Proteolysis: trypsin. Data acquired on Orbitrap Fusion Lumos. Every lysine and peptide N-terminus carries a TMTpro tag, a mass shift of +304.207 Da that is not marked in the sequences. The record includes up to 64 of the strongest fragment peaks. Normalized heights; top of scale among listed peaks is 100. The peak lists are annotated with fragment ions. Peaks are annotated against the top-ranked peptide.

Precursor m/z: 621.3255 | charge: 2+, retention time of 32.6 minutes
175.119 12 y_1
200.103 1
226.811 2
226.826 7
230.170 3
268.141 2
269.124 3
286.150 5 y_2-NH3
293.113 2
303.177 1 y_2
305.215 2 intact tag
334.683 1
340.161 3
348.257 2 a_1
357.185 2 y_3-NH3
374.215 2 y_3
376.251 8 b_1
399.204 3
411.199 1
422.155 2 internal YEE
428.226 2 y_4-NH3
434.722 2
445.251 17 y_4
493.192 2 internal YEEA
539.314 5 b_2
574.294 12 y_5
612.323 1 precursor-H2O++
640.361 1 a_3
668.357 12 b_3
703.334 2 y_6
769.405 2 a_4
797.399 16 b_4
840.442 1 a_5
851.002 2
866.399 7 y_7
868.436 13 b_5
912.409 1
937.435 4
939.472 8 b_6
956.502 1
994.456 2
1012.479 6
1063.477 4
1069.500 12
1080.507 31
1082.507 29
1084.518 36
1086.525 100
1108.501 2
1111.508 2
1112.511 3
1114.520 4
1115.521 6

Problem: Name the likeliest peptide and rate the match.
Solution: AYEEAAQR (0.99)

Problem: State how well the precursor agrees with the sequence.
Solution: From the calculated m/z, 621.3259, an error of -0.7 ppm follows.

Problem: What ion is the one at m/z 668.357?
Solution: mz=668.357; ion=b_3; description=the first 3 residues (AYE), charge 1+